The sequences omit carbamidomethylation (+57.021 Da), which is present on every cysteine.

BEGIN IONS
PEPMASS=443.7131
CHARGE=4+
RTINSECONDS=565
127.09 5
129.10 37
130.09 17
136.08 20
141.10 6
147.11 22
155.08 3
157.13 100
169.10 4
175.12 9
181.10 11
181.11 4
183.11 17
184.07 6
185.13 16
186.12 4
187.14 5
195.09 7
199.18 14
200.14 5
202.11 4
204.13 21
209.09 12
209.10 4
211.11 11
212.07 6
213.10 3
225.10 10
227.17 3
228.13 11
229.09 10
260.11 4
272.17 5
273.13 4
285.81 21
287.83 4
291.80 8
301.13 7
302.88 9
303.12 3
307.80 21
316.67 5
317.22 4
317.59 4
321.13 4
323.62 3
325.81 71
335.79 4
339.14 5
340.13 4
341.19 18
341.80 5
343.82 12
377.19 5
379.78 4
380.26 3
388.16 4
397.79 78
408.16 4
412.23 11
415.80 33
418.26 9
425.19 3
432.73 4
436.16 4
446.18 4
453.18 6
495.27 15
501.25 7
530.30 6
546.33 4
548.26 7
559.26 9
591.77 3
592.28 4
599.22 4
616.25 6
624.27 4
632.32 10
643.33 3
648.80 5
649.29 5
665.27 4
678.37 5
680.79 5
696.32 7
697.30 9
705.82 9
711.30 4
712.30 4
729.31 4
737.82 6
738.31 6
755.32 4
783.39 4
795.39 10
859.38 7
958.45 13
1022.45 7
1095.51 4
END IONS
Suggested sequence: ALLNNSHYYHM(+15.99)AHGK
Confidence: 0.99
Other possibilities: n/a
Chemical formula: C78H114N24O22S
Precursor error: -1.5 ppm
Matched intensity: 40%
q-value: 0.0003
Organism: Mus musculus
What each peak is: 147.11 y1; 204.13 y2; 341.19 y3; 412.23 y4; 559.26 y5; 696.32 y6; 859.38 y7; 1022.45 y8; 680.79 y11²⁺; 737.82 y12²⁺; 185.13 b2; 129.10 y1-H2O; 130.09 y1-NH3; 186.12 y2-H2O; 495.27 y5-CH4SO; 632.32 y6-CH4SO; 795.39 y7-CH4SO; 958.45 y8-CH4SO; 1095.51 y9-CH4SO; 648.80 y11-CH4SO²⁺; 705.82 y12-CH4SO²⁺; 729.31 y12-NH3²⁺; 157.13 a2; 321.13 internal NSH-H2O; 339.14 internal NSH; 388.16 internal SHY; 453.18 internal NNSH; 136.08 Imm-Y; 738.31 y12²⁺ M+1

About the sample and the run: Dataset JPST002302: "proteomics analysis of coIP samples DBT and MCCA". Taxonomy: Mus musculus. Experimental condition: genotype: wild type; treatment: IgG control pull-down. Proteins were digested with trypsin. Note that the data were acquired on Q Exactive with HCD fragmentation.